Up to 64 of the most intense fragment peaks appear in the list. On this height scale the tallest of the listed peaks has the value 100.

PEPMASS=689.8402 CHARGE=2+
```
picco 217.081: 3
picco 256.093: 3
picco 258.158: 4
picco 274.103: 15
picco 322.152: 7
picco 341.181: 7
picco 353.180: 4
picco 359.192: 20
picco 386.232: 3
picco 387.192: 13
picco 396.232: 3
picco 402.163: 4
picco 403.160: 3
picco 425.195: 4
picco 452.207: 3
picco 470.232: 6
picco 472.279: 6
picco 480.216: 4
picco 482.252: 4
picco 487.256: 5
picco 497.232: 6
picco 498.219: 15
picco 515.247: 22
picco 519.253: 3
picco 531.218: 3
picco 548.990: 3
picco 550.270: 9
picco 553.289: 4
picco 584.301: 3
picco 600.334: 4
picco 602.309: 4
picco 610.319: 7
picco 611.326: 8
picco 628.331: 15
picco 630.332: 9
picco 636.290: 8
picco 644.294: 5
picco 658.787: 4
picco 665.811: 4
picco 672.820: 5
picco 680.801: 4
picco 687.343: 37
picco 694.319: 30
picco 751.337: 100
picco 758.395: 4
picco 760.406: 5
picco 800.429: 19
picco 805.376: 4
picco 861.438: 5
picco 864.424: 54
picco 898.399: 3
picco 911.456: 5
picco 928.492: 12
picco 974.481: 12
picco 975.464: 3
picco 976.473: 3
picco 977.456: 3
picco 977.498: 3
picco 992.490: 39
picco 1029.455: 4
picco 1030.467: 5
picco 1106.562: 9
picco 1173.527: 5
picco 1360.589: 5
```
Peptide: GTDIQLGGSIDM[Oxidation]R [0.99]
Mods: oxidation on M12; Elemental formula: C55H95N17O22S; Calculated mass: 1377.6558 Da; Mass error: +7.3 ppm; Share of listed intensity explained: 73%; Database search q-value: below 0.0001; Precursor neutral mass: 1377.666 Da
Peak labels:
```
picco 217.081: 3 internal TD
picco 256.093: 3 b3-18
picco 258.158: 4 y2-64
picco 274.103: 15 b3
picco 322.152: 7 y2
picco 341.181: 7 n/a
picco 353.180: 4 n/a
picco 359.192: 20 a4
picco 386.232: 3 n/a
picco 387.192: 13 b4
picco 396.232: 3 n/a
picco 402.163: 4 n/a
picco 403.160: 3 n/a
picco 425.195: 4 n/a
picco 452.207: 3 n/a
picco 470.232: 6 n/a
picco 472.279: 6 n/a
picco 480.216: 4 n/a
picco 482.252: 4 n/a
picco 487.256: 5 a5
picco 497.232: 6 b5-18
picco 498.219: 15 b5-17
picco 515.247: 22 b5
picco 519.253: 3 n/a
picco 531.218: 3 n/a
picco 548.990: 3 n/a
picco 550.270: 9 y4
picco 553.289: 4 y10^2
picco 584.301: 3 n/a
picco 600.334: 4 a6
picco 602.309: 4 n/a
picco 610.319: 7 b6-18
picco 611.326: 8 n/a
picco 628.331: 15 b6
picco 630.332: 9 n/a
picco 636.290: 8 n/a
picco 644.294: 5 n/a
picco 658.787: 4 n/a
picco 665.811: 4 n/a
picco 672.820: 5 n/a
picco 680.801: 4 n/a
picco 687.343: 37 y7-64
picco 694.319: 30 y6
picco 751.337: 100 y7
picco 758.395: 4 n/a
picco 760.406: 5 n/a
picco 800.429: 19 y8-64
picco 805.376: 4 n/a
picco 861.438: 5 n/a
picco 864.424: 54 y8
picco 898.399: 3 n/a
picco 911.456: 5 n/a
picco 928.492: 12 y9-64
picco 974.481: 12 y9-18
picco 975.464: 3 y9-17
picco 976.473: 3 y9-17 isotope
picco 977.456: 3 n/a
picco 977.498: 3 n/a
picco 992.490: 39 y9
picco 1029.455: 4 n/a
picco 1030.467: 5 n/a
picco 1106.562: 9 n/a
picco 1173.527: 5 n/a
picco 1360.589: 5 n/a
```

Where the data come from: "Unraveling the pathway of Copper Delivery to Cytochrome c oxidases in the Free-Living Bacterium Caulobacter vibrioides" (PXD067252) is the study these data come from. The sample was sourced from Caulobacter vibrioides NA1000. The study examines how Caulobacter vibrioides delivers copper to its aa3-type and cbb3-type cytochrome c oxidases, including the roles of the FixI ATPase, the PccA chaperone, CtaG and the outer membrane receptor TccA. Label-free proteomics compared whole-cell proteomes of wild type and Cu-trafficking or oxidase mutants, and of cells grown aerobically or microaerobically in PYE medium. Conditions of this sample: strain: NA1000; material: whole cells. Digestion: trypsin. The instrument used was timsTOF Pro.